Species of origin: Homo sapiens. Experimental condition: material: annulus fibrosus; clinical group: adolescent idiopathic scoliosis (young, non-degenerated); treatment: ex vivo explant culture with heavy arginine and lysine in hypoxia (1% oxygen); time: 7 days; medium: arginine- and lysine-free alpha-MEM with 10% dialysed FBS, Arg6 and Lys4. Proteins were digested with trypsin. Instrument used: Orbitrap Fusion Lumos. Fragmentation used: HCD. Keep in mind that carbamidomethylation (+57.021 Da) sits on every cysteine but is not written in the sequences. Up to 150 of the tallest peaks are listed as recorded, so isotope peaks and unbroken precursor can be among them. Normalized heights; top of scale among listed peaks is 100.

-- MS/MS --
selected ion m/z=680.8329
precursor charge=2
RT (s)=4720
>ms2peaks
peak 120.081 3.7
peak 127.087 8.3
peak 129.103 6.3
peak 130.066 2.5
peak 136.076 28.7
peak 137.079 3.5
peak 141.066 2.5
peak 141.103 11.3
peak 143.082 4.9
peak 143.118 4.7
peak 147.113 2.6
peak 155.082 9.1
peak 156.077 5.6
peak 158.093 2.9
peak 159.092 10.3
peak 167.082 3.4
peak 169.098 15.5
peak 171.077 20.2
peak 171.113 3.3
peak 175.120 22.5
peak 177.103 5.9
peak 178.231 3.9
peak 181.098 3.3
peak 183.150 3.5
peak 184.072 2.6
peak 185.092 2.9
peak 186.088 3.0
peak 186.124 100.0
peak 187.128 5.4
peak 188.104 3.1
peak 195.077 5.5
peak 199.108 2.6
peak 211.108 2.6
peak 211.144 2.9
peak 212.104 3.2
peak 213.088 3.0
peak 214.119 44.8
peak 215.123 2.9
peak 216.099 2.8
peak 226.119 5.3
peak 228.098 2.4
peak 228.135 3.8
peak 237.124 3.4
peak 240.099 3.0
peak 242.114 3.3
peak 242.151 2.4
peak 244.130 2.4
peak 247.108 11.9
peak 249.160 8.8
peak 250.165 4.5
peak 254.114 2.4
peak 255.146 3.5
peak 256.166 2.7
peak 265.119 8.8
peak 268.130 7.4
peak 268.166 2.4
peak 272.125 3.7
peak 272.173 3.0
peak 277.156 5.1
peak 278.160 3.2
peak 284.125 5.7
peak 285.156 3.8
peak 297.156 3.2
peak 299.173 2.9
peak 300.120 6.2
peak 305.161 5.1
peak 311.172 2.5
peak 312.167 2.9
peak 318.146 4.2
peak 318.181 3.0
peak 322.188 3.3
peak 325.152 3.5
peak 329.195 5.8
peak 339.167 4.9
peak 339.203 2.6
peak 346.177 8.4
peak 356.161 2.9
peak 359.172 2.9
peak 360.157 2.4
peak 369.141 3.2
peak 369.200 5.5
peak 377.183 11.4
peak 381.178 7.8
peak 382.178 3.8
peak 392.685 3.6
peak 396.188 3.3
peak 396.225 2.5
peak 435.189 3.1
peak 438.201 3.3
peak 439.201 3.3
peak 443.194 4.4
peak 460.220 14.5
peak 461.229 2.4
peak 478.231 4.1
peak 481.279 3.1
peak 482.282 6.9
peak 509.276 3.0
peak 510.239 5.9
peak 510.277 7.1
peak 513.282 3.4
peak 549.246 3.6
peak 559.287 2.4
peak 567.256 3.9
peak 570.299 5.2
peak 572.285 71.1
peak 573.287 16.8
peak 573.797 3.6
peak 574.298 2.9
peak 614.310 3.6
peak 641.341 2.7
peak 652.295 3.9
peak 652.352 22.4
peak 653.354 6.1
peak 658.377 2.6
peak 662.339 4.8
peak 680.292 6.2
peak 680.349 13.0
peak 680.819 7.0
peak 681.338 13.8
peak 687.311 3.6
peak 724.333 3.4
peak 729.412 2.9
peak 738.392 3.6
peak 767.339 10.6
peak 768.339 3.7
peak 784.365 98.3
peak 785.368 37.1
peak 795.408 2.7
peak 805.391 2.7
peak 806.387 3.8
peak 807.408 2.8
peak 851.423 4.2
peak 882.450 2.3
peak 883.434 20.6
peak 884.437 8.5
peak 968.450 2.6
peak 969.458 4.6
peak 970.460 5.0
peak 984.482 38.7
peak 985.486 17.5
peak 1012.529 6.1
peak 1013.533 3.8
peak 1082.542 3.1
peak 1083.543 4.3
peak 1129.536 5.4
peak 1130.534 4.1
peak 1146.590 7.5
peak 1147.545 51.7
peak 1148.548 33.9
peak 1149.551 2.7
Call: NVYTVPDSYFR
Estimated confidence: 99%
PTMs: none
Elemental formula: C63H89N15O19
Monoisotopic mass: 1359.6459 Da
Error: +3.9 ppm
Share of listed intensity explained: 58%
Cleavages seen: 8 of 10
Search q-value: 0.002
Species: Homo sapiens
Observed mass: 1359.651 Da
Cleavage: one end was not made by the enzyme
Order not fixed by the main ion series: N1-V2, S8-Y9
Peak identities:
| m/z | ion |
|---|---|
| 186.124 | a2+ |
| 784.365 | y6+ |
| 572.285 | y4+ |
| 1147.545 | y9+ |
| 214.119 | b2+ |
| 984.482 | y8+ |
| 785.368 | y6+ isotope |
| 1148.548 | y9+ isotope |
| 136.076 | immonium Y |
| 175.120 | y1+ |
| 883.434 | y7+ |
| 985.486 | y8+ isotope |
| 573.287 | y4+ isotope |
| 460.220 | b4-H2O+ |
| 247.108 | int. YT-H2O |
| 377.183 | b3+ |
| 767.339 | y6-NH3+ |
| 265.119 | int. YT |
| 884.437 | y7+ isotope |
| 300.120 | int. PDS |
| 187.128 | a2+ isotope |
| 1129.536 | y9-H2O+ |
| 305.161 | y2-NH3+ |
| 478.231 | b4+ |
| 1130.534 | y9-H2O+ isotope |
| 768.339 | y6-NH3+ isotope |
| 120.081 | immonium F |
| 687.311 | y5+ |
| 392.685 | y6++ |
| 137.079 | immonium Y isotope |
| 237.124 | int. YT-CO |
| 322.188 | y2+ |
| 213.088 | int. PD |
| 158.093 | y1-NH3+ |
| 185.092 | int. PD-CO |
| 359.172 | b3-H2O+ |
| 215.123 | b2+ isotope |
| 1149.551 | y9+ 2nd isotope |
| 559.287 | b5-H2O+ |
| 360.157 | b3-NH3+ |